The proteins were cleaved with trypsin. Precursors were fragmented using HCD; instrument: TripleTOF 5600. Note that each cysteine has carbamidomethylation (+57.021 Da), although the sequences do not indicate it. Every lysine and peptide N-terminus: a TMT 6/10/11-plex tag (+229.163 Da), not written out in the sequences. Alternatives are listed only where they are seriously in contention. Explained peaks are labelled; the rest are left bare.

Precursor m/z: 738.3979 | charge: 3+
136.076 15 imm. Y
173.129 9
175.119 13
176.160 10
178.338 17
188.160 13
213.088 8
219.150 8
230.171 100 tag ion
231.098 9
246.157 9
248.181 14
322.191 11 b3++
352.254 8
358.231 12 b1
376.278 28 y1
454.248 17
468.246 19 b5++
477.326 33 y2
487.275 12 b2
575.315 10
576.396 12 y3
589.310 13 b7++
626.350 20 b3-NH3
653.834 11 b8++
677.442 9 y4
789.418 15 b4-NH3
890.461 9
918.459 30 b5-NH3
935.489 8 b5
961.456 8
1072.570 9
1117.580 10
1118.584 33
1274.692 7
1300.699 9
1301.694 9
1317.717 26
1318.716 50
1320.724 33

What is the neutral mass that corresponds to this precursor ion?
2212.172 Da [(m/z − 1.00728) × 3].

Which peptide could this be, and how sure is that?
QERYEIEETETVTK
Estimated confidence: near certain
Runners-up: nothing close

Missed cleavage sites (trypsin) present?
1 found, after R3.

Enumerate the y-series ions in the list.
y1, y2, y3 and y4.

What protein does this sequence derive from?
Caldesmon (CALD1, Q05682), residues 157 to 170.